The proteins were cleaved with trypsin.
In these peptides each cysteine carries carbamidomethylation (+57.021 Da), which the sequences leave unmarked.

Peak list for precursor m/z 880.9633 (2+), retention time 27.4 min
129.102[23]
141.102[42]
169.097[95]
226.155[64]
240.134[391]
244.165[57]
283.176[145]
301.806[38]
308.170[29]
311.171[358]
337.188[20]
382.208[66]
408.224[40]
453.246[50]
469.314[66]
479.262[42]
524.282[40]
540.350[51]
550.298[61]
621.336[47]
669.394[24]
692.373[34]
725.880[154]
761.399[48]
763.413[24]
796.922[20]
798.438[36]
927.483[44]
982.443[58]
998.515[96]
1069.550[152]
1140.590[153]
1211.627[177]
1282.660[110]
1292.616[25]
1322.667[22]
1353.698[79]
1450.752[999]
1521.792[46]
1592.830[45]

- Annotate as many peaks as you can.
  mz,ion
129.10,y1-H2O
141.10,a2
169.10,b2
226.16,y2-H2O
240.13,b3
244.17,y2
283.18,a4
311.17,b4
382.21,int. PAAAA
408.22,b5
453.25,int. PAAAAA
469.31,y4
479.26,b6
540.35,y5
550.30,b7
621.34,b8
669.39,y6
692.37,b9
725.88,y15^2
761.40,y16^2
763.41,b10
796.92,y17^2
798.44,y7
927.48,y8
998.52,y9
1069.55,y10
1140.59,y11
1211.63,y12
1282.66,y13
1292.62,b15
1353.70,y14
1450.75,y15
1521.79,y16
1592.83,y17

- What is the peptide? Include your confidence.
  PAAAPAAAAAAEEEAPKPK [0.99]

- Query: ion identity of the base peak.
  The peak at m/z 1450.752 is the ion y15, which here means the last 15 residues (PAAAAAAEEEAPKPK), charge 1+.

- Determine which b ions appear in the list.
  b2, b3, b4, b5, b6, b7, b8, b9, b10 and b15.

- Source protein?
  Uncharacterized protein (SMACR_02671, A0A8S9A356), residues 226 to 244.